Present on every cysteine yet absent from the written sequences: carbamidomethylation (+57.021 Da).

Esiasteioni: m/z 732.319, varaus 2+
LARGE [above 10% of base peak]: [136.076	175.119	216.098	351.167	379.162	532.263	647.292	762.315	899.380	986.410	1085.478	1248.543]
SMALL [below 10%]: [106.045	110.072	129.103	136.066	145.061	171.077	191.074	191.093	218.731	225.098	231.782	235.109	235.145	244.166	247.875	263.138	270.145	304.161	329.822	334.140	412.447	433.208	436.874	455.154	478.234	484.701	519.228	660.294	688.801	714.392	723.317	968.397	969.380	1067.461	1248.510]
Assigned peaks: y8 = 986.410, imm(Y) = 136.076, y4 = 532.263, y7 = 899.380, y9 = 1085.478, b3 = 216.098, y6 = 762.315, y1 = 175.119, a4 = 351.167, y5 = 647.292, b4 = 379.162, y10 = 1248.543, imm(H) = 110.072, b2 = 145.061, int. YV-CO = 235.145, y8-NH3 = 969.380, int. SH = 225.098, precursor-H2O²⁺ = 723.317, int. AY = 235.109, y11²⁺ = 660.294, y9-H2O = 1067.461, b5 = 478.234, y8-H2O²⁺ = 484.701, y8-H2O = 968.397, y12²⁺ = 688.801, int. SHDD = 455.154, int. YV = 263.138
Sequence: SGAYVSHDDGHYR (almost certain, 99%)
Elemental formula: C62H86N20O22
Matched intensity: 88%
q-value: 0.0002
Source protein: D-threonine aldolase (SRIMR7_14470, A0ABY3YZM6)
Taxon: Streptomyces rimosus

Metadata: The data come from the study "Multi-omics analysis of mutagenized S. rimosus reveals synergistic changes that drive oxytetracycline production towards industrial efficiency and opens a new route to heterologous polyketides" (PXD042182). Organism(s): Streptomyces rimosus subsp. rimosus. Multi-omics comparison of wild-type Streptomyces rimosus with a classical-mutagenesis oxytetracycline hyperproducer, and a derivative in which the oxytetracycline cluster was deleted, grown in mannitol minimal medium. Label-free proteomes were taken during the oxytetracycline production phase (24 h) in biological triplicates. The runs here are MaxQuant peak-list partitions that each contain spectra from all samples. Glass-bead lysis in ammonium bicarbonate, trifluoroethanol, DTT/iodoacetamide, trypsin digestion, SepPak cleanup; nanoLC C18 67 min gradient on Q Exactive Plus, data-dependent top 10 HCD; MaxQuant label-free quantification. Recorded for this sample: material: cells. Digestion of the proteins employed trypsin. Fragment peaks have been charge-reduced to 1+ wherever their charge could be determined.